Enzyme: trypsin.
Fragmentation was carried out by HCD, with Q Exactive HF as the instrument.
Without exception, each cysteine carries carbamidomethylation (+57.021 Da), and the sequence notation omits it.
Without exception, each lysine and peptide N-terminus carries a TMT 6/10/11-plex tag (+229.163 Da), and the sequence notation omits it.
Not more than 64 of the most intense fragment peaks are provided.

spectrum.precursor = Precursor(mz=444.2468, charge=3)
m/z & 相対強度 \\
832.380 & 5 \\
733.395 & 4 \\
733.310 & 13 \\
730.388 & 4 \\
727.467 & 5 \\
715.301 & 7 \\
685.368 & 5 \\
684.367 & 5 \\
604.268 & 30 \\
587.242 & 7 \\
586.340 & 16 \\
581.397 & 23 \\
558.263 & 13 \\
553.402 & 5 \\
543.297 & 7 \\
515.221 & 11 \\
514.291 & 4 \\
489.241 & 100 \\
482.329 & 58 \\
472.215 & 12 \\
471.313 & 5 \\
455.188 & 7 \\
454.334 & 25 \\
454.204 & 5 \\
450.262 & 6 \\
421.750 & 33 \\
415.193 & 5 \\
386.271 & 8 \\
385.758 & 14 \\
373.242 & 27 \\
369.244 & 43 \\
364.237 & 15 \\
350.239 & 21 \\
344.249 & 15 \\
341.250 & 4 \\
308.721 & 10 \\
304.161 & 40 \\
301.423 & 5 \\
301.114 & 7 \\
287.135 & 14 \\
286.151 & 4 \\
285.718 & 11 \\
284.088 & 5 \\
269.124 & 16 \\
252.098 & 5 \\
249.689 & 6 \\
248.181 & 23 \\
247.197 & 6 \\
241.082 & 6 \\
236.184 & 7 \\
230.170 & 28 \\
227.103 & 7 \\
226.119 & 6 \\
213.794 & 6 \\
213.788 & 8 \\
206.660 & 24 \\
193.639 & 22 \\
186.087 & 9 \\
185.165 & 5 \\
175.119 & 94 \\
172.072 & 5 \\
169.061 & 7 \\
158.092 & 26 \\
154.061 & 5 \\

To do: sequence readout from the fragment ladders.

The neutral mass of the precursor (m/z 444.2468, 3+) is 1329.719 Da.

Series: y; read from: C-terminus; start: water plus a proton (19.018):
y1 175.119: +156.101 = R
y2 304.161: +129.042 = E
y4 489.241: +185.080 = a gap, perhaps A + N, or G + Q
y5 604.268: +115.027 = a mass that would fit D
y6 733.310: +129.042 = E
y7 832.380: +99.070 = V
Delta mass, final y ion to intact peptide (MH+): 498.35 = a gap, perhaps L/I + R, after taking off the terminal +229.16

b series, N-terminal end first, starting from the mass of a proton (1.007):
b1 386.271: +385.264 = R with the terminal +229.16
b? 727.467: +341.196 = residues left unassigned

b 386.271 plus y 832.380 differs from the neutral mass plus two protons by 113.08 = L/I

What the steps support is RLVE[gap 115.027][gap 185.080]ER; they leave the rest open. L stands for leucine or isoleucine, which have the same mass.

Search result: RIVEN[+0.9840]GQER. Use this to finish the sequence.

115.027 Da is N[+0.9840], whose residues add up to 115.027.
185.080 Da is GQ, whose residues add up to 185.080.
Peptide mass: 1329.720 Da (calculated).

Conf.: 0.99
Fragment matches:
m/z 175.119: y1+
m/z 304.161: y2+
m/z 489.241: y4+
m/z 604.268: y5+
m/z 733.310: y6+
m/z 832.380: y7+
m/z 386.271: b1+
m/z 193.639: b1++
m/z 727.467: b4+
m/z 364.237: b4++
m/z 421.750: b5++
m/z 450.262: b6++
m/z 514.291: b7++
m/z 158.092: y1-NH3+
m/z 286.151: y2-H2O+
m/z 287.135: y2-NH3+
m/z 415.193: y3-NH3+
m/z 472.215: y4-NH3+
m/z 587.242: y5-NH3+
m/z 715.301: y6-H2O+
m/z 482.329: b2-NH3+
m/z 581.397: b3-NH3+
m/z 186.087: internal-GQ
m/z 301.114: internal-N[+0.9840]GQ
m/z 230.170: cleaved tag